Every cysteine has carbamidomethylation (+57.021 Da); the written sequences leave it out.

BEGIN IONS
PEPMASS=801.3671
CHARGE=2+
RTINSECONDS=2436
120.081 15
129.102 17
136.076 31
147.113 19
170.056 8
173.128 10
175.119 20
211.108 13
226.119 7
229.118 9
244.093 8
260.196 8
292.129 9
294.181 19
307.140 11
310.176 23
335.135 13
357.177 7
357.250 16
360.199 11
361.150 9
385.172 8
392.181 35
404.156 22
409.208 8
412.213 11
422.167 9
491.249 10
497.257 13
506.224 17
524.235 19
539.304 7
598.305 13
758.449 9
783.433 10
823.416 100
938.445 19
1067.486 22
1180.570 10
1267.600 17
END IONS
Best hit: [Carbamyl]-SGFSLEDPQTHANR
Probability correct: 0.99
Not ruled out: nothing close
Mass error: -2.1 ppm
Explained intensity: 51%
Cleavages seen: 9 of 13
Taxon: Homo sapiens
Order not shown by the fragments: S1-F3, P8-Q9, A12-N13
Annotation: y1 = 175.12; y3 = 360.20; y4 = 497.26; y5 = 598.31; y7 = 823.42; y7 2+ = 412.21; y8 = 938.45; y9 = 1067.49; y10 = 1180.57; y11 = 1267.60; b3 = 335.14; b4 = 422.17; b2-H2O = 170.06; b4-H2O = 404.16; a3 = 307.14; PQ internal = 226.12; GFS internal = 292.13; Imm-F = 120.08

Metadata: Organism(s): Homo sapiens. Conditions of this sample: clinical group: histologically normal; time: adult; material: CD4+ T cells; extract: basic reversed-phase peptide fractionation; method: basic reversed-phase fractionation, LTQ Orbitrap Elite; fraction: 18. Fragmentation method: HCD.